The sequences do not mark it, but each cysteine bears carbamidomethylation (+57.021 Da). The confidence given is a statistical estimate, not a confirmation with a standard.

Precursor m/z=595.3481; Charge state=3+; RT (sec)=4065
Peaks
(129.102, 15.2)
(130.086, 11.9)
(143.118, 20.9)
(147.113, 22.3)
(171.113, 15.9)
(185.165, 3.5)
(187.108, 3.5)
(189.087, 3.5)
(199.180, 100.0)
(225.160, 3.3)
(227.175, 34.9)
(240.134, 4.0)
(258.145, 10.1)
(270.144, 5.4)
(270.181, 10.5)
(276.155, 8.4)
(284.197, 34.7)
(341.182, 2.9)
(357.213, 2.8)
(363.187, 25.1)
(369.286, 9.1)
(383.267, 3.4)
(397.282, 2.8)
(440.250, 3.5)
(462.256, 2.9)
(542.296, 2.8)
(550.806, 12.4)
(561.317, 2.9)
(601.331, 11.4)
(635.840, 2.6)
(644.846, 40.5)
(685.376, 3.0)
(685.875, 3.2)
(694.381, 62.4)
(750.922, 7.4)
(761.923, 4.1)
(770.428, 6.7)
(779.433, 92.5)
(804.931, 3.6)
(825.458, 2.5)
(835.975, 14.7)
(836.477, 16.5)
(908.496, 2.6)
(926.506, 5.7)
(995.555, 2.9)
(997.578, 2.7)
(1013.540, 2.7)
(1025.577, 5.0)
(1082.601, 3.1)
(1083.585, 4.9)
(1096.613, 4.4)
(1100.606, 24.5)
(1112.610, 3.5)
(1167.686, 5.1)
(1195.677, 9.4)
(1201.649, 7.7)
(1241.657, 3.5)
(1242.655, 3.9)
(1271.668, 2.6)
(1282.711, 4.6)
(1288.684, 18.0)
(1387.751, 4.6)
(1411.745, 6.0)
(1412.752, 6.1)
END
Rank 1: LLGIVSTPVRANTVSEK
Probability correct: 0.99
Theoretical neutral mass: 1783.0203 Da | Mass error: +1.2 ppm | Matched intensity: 87% | Bond coverage: 11 of 16 | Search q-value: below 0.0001 | Source protein: 28S ribosomal protein S28, mitochondrial (LOC113502205, A0A7E5WH30) | Organism: Trichoplusia ni | Neutral mass: 1783.022 Da | Stretches of unproven order: P8-T13
Identified fragments:
147.113  y1
276.155  y2
363.187  y3
462.256  y4
1100.606  y10
550.806  y10++
1201.649  y11
601.331  y11++
1288.684  y12
644.846  y12++
1387.751  y13
694.381  y13++
750.922  y14++
779.433  y15++
835.975  y16++
227.175  b2
284.197  b3
397.282  b4
129.102  y1-H2O
130.086  y1-NH3
258.145  y2-H2O
1082.601  y10-H2O
1083.585  y10-NH3
542.296  y10-NH3++
1271.668  y12-NH3
635.840  y12-H2O++
685.376  y13-H2O++
770.428  y15-H2O++
199.180  a2
369.286  a4
143.118  int(LG-CO)
171.113  int(LG)
187.108  int(VS)
189.087  int(ST)
270.181  int(GIV)
357.213  int(GIVS)
383.267  int(LGIV)
685.875  y13-H2O++ iso1
836.477  y16++ iso1

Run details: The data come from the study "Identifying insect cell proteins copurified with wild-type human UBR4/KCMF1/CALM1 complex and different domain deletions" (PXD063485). Biological source: Trichoplusia ni. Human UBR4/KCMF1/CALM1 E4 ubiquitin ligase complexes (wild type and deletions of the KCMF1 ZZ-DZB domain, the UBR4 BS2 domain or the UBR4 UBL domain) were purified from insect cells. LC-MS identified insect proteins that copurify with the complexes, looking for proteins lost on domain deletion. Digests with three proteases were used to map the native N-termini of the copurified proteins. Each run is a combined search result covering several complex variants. Recorded for this sample: strain: High Five cells; material: purified recombinant human UBR4/KCMF1/CALM1 complex with copurified insect proteins; extract: HisTrap affinity and size-exclusion purification. Protein digestion was performed with trypsin. Fragment spectra were generated by HCD and measured on Orbitrap Exploris 480.